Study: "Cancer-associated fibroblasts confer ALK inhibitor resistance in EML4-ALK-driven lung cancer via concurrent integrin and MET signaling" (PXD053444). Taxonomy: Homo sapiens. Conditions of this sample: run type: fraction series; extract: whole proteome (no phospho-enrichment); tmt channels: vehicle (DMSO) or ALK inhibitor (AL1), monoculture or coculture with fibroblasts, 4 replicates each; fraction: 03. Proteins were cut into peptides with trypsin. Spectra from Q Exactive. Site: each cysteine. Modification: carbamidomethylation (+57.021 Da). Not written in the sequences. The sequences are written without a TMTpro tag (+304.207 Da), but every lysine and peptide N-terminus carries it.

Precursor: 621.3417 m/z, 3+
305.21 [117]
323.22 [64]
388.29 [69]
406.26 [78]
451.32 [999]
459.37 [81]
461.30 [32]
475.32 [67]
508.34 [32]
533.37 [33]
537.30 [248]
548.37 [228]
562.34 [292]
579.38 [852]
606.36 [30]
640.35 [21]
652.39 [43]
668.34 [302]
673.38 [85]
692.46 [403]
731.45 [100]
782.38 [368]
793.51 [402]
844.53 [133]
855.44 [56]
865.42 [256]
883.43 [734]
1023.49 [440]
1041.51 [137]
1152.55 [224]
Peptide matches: {"TMMNTWTLQK": 0.99}
Modified residues: only the fixed ones
Theoretical neutral mass: 1861.0087 Da
Precursor error: -2.9 ppm
Share of listed intensity explained: 73%
Source protein: Endoplasmic reticulum aminopeptidase 1 (ERAP1, Q9NZ08)
Residues: 519-528
Protein's organism: Homo sapiens
Observed mass: 1861.003 Da
Ions assigned: 451.32 y1 +K, 579.38 y2 +Q, 692.46 y3 +L, 793.51 y4 +T, 406.26 b1 +T, 537.30 b2 +M, 668.34 b3 +M, 782.38 b4 +N, 883.43 b5 +T, 865.42 b5-H2O, 1152.55 b7-H2O, 640.35 a3, 855.44 a5, 305.21 tag ion